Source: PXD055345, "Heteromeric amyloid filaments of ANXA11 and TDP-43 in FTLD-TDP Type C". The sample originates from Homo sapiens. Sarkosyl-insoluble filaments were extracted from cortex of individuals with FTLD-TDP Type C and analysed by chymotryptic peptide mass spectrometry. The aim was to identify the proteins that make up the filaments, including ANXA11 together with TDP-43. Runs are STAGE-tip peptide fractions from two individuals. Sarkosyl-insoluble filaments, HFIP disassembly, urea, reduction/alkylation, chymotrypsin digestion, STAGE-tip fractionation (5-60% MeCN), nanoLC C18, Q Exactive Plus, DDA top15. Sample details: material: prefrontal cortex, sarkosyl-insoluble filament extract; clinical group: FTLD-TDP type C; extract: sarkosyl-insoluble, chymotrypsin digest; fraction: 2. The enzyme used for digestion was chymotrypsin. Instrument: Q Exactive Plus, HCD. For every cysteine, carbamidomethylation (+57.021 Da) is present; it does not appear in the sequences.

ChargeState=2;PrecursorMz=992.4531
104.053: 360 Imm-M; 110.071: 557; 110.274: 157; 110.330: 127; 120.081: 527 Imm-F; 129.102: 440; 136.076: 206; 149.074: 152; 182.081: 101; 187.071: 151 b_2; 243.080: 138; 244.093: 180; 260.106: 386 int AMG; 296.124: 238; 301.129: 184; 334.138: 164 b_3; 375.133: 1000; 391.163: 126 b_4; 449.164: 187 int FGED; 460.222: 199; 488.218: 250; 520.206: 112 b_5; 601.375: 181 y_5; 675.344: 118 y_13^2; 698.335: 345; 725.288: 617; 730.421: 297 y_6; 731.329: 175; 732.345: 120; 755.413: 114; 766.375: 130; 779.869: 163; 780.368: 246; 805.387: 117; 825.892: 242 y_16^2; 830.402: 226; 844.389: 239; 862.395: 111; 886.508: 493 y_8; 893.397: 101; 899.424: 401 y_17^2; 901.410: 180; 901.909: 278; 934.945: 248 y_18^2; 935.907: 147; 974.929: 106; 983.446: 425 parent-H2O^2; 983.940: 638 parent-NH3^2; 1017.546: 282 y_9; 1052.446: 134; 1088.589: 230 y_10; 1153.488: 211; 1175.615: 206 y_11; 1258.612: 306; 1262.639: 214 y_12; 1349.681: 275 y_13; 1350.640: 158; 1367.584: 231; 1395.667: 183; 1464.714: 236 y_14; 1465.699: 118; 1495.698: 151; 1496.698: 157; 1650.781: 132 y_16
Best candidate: DAFGEDSSSAMGVENRAKL
Confidence: near certain
Elemental formula: C81H130N24O32S | Precursor mass error: -4.4 ppm | Share of listed intensity explained: 42% | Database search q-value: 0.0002 | Source protein: Nucleolar protein 58 (NOP58, Q9Y2X3) | Residues whose order the peaks leave open: G12-V13, N15-L19